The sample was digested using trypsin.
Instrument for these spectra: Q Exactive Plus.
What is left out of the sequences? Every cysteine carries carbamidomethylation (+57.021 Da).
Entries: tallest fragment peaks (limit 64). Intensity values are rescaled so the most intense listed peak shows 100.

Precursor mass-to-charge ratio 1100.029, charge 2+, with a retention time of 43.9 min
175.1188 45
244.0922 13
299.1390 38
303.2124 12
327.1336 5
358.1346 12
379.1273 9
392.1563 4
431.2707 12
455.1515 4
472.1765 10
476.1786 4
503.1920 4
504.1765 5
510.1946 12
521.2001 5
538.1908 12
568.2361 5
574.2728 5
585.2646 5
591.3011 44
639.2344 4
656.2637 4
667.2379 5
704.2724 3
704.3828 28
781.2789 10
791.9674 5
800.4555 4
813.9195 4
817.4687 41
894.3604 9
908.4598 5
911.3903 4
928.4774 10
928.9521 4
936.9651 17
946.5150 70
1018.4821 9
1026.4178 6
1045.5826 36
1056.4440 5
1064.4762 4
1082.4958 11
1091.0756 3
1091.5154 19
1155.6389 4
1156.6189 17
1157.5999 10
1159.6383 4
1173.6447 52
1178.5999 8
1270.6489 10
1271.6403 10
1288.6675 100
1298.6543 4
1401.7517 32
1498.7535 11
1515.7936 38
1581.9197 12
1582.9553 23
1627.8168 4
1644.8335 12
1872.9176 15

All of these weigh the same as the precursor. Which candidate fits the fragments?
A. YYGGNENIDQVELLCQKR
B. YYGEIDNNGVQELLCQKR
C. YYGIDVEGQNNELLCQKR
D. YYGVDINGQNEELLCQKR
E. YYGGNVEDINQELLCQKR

The answer is A. Count of matched b and y ions: 20 for A, 14 for B, 12 for C, 12 for D and 13 for E.

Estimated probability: 0.99
Ions assigned: y1 175.12; int. NE 244.09; a2 299.14; y2 303.21; b2 327.13; int. NEN 358.13; int. YGGN 392.16; y3 431.27; b5-NH3 538.19; y4-NH3 574.27; y4 591.30; b6-NH3 667.24; y5 704.38; b7-NH3 781.28; y6-NH3 800.46; y13-H2O^2 813.92; y6 817.47; b8-NH3 894.36; y15^2 908.46; b8 911.39; y16^2 936.97; y7 946.52; y17^2 1018.48; b9 1026.42; y8 1045.58; p-NH3^2 1091.52; y9-H2O 1155.64; y9-NH3 1156.62; y9 1173.64; y10-H2O 1270.65; y10-NH3 1271.64; y10 1288.67; y11 1401.75; y12-NH3 1498.75; y12 1515.79; y13-NH3 1627.82; y13 1644.83; y16 1872.92